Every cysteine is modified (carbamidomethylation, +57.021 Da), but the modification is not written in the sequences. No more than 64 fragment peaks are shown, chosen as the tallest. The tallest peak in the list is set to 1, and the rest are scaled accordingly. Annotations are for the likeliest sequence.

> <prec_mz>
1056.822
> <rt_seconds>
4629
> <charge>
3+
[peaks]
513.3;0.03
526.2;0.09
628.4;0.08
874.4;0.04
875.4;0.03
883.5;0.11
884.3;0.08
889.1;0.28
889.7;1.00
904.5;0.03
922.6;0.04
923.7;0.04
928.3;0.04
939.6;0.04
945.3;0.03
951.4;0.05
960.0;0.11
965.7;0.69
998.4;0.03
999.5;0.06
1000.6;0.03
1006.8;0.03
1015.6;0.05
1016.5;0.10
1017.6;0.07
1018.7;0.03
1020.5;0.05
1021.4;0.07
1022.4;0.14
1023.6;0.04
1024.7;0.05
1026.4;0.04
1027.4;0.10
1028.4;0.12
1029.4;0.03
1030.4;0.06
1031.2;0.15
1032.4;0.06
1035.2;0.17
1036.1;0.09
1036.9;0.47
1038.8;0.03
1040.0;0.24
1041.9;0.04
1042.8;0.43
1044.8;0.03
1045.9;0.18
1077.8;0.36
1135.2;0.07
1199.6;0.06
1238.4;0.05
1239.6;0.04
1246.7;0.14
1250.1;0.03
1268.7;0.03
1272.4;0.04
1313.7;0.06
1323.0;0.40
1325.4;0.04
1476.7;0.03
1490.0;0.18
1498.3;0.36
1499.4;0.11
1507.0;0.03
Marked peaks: 628.4 = y6 | 1238.4 = y12 | 526.2 = b4 | 965.7 = b16^2 | 513.3 = y5-H2O | 904.5 = y8-H2O | 883.5 = y17-H2O^2 | 1020.5 = b8-H2O | 1021.4 = b8-NH3 | 1239.6 = y12+i
Candidate peptides:
  CDIDIRKDLYANNVMSGGTTMYPGIADR with a sodium ion in place of a proton (+21.982 Da); the site is not settled (low)

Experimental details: Source species: Mus musculus. Sample conditions: strain: C57BL/6J; material: soleus muscle; treatment: hypergravity. Protease for the digest: trypsin. Recorded on LTQ Orbitrap Elite. Fragments were measured at unit resolution, so match them within 0.5 m/z.